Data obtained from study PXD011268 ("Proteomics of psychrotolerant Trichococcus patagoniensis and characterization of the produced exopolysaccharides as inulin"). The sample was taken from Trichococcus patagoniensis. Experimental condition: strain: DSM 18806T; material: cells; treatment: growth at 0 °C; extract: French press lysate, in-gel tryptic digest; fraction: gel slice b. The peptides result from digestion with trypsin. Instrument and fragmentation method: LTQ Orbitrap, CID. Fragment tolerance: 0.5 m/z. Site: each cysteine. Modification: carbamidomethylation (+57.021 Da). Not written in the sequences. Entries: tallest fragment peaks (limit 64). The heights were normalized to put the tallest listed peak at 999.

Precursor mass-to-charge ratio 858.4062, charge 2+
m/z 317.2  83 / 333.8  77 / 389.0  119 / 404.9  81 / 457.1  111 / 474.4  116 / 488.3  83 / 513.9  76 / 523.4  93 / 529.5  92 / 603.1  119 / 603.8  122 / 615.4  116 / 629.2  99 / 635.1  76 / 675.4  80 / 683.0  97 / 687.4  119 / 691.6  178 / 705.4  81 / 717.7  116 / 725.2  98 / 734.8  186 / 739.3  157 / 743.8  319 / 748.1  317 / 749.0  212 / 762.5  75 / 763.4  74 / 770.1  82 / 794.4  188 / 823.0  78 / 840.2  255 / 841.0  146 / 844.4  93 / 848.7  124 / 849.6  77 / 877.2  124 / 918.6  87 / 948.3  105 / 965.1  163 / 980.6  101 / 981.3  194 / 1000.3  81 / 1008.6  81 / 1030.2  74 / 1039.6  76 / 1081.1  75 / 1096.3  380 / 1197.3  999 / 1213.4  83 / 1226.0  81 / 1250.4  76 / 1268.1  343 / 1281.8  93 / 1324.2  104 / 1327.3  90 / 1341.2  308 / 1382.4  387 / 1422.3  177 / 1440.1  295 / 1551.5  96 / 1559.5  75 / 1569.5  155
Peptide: GYLNATDCADFLVEK
Conf.: very strong, 99%
Intensity explained: 44%
Cleavages seen: 9 of 14
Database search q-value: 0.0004
Protein match: Argininosuccinate lyase (argH, A0A2T5IPF2)
Position in protein: 363-377
Species: Trichococcus patagoniensis
Precursor neutral mass: 1714.798 Da
Residues whose order the peaks leave open: G1-Y2, C8-D10, F11-L12, V13-E14
Annotated peaks:
m/z 1197.3: y10
m/z 1382.4: y12
m/z 1096.3: y9
m/z 1268.1: y11
m/z 748.1: y13++
m/z 1341.2: b12
m/z 981.3: y8
m/z 691.6: y12++
m/z 1422.3: b13-H2O
m/z 1569.5: b14
m/z 877.2: b8-H2O
m/z 603.1: b6-NH3
m/z 1324.2: b12-NH3
m/z 1551.5: b14-H2O
m/z 333.8: b3
m/z 635.1: y5
m/z 1250.4: y11-H2O
m/z 1081.1: b10